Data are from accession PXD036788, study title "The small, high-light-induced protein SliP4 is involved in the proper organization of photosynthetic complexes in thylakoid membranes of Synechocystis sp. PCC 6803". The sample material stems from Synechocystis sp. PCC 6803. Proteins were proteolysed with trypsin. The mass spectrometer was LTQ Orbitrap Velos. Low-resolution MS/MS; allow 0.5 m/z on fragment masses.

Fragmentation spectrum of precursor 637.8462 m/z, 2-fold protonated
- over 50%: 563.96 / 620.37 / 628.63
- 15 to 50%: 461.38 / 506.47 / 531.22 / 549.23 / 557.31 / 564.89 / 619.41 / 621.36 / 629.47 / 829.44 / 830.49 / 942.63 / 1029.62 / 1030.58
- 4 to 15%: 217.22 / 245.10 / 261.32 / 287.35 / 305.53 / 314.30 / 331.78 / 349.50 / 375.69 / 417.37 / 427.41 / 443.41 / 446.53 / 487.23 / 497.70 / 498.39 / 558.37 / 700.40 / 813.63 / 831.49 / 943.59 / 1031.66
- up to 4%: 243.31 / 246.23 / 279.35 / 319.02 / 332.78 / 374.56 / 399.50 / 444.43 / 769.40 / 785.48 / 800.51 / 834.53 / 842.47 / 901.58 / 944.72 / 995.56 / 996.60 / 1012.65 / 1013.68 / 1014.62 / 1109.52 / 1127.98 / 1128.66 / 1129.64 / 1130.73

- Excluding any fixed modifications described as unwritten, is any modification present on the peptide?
  No modifications to list.

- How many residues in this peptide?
  11 residues in total.

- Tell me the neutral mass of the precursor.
  Evaluating 2 × (m/z − 1.00728) gives 1273.678 Da.

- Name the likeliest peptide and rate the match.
  SEDEILLTINK
Chance of being right: 95%

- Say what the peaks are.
  261.32 y2
217.22 b2
461.38 b4
800.51 b7
901.58 b8
1014.62 b9
1128.66 b10
243.31 y2-H2O
314.30 b3-H2O
443.41 b4-H2O
996.60 b9-H2O
628.63 p-H2O(2+)

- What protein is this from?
  Probable endolytic peptidoglycan transglycosylase RlpA (rlpA, Q55752), residues 161 to 171.

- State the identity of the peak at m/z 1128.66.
  The m/z 1128.66 peak is b10, meaning the first 10 residues (SEDEILLTIN), charge 1+.

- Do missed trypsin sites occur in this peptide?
  None present.